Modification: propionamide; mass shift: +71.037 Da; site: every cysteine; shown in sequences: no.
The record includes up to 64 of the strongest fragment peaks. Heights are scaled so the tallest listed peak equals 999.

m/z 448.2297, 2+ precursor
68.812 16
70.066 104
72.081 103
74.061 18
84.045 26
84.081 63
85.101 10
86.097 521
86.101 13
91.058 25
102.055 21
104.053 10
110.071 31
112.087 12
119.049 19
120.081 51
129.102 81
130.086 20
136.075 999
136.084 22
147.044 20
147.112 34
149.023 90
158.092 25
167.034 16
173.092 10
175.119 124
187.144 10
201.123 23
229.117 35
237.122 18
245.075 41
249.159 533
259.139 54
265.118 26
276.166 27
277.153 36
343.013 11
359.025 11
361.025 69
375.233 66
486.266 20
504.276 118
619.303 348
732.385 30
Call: YIDEVTR, 99%
Formula: C39H62N10O14; Precursor mass error: +0.2 ppm; Protein match: Voltage-dependent calcium channel subunit alpha-2/delta-2 (CACNA2D2, Q9NY47); Location: 617-623; Organism: Homo sapiens; Observed mass: 894.445 Da
Ion assignments: y1 = 175.119, y2 = 276.166, y3 = 375.233, y4 = 504.276, y5 = 619.303, y6 = 732.385, b2 = 277.153, y1-NH3 = 158.092, y4-H2O = 486.266, a2 = 249.159, int(VT) = 201.123, int(ID) = 229.117, int(DE) = 245.075, immonium V = 72.081, immonium T = 74.061, immonium E-H2O = 84.045, immonium L/I = 86.097, immonium E = 102.055, immonium R-NH3 = 112.087, immonium Y = 136.075

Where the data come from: The biological material was derived from Homo sapiens. Protease: trypsin. Setup: Q Exactive HF, HCD.